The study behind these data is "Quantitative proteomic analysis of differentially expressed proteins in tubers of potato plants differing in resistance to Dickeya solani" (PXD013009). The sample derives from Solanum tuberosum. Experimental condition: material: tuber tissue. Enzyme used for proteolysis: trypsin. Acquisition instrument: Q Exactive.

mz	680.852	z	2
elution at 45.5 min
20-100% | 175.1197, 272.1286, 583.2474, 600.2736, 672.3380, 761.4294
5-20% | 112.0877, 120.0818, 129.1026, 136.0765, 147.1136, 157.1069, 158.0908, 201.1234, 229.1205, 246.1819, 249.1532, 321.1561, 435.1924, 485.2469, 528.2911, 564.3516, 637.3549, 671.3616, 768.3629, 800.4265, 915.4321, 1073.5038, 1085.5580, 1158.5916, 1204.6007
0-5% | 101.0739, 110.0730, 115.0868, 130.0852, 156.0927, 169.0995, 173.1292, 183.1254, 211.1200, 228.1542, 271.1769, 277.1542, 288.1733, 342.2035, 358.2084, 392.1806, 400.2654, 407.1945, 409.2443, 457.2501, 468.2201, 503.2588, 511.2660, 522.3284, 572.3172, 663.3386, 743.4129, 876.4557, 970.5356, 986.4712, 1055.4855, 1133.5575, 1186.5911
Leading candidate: RAQEDPAFASIR, very strong
Chemical formula: C58H93N19O19; Theoretical neutral mass: 1359.6895 Da; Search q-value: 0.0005; Order not fixed by the main ion series: P6-A7
What each peak is:
112.0877 → immonium R-NH3
120.0818 → immonium F
157.1069 → y(1)-H2O
158.0908 → y(1)-NH3
173.1292 → internal SI-CO
175.1197 → y(1)
201.1234 → internal SI
211.1200 → b(2)-NH3
271.1769 → y(2)-NH3
358.2084 → y(3)-NH3
457.2501 → a(4)
468.2201 → b(4)-NH3
485.2469 → b(4)
503.2588 → y(9)^2
583.2474 → b(5)-NH3
600.2736 → b(5)
672.3380 → parent-NH3^2
743.4129 → y(7)-H2O
761.4294 → y(7)
768.3629 → b(7)
876.4557 → y(8)
915.4321 → b(8)
986.4712 → b(9)
1055.4855 → b(10)-H2O
1073.5038 → b(10)
1133.5575 → y(10)
1158.5916 → a(11)
1186.5911 → b(11)
1204.6007 → y(11)